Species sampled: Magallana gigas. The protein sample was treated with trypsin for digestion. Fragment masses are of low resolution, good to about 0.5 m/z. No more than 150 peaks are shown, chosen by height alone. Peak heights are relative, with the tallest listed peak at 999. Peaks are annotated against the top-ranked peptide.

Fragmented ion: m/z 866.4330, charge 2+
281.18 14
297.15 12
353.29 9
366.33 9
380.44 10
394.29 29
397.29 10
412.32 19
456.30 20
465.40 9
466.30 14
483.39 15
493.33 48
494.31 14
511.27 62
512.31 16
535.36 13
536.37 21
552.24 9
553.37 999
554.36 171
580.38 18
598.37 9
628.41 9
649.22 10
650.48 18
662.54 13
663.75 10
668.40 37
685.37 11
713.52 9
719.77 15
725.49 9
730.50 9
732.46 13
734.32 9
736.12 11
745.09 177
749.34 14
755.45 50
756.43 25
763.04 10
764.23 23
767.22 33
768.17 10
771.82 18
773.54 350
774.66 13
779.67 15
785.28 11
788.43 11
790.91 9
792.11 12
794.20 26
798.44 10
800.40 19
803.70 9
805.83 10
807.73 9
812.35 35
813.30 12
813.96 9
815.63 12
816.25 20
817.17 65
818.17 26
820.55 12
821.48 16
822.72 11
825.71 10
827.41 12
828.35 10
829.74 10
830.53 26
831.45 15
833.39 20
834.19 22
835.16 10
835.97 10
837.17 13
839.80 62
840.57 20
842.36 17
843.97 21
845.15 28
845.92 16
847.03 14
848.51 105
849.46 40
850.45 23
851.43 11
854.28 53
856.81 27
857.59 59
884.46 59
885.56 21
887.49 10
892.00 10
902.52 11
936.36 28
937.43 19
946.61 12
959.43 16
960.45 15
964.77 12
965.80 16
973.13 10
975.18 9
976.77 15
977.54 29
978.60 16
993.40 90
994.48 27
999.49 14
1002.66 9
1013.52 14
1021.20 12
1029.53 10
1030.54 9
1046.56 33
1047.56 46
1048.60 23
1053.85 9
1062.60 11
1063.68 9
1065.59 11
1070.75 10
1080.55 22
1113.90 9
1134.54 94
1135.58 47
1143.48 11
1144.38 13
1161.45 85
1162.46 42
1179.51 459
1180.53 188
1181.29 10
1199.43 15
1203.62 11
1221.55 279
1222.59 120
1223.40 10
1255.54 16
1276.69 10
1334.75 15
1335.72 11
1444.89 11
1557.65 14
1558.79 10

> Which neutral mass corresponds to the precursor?
Computed: 1730.851 Da. Method: (m/z − 1.00728) × 2.

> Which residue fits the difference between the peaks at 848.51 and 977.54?
Peak-to-peak difference 129.03; matches glutamate (E), residue mass 129.04.

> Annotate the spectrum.
ion	m/z
b6-H2O	493.33
b6-H2O isotope	494.31
b6	511.27
b6 isotope	512.31
y5-NH3	536.37
y5	553.37
y5 isotope	554.36
y6	668.40
y14++	745.09
y7	755.45
y7 isotope	756.43
y15++	773.54
b9-H2O	830.53
b9-H2O isotope	831.45
b9	848.51
b9 isotope	849.46
precursor-H2O++	857.59
y8	884.46
y8 isotope	885.56
b10	977.54
b10 isotope	978.60
b11-H2O	1046.56
y9	1047.56
y9 isotope	1048.60
y10	1134.54
y10 isotope	1135.58
b12-H2O	1161.45
b12-H2O isotope	1162.46
b12	1179.51
b12 isotope	1180.53
y11	1221.55
y11 isotope	1222.59

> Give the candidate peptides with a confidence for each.
VSGPGISSYESDPPALR
Certainty: confident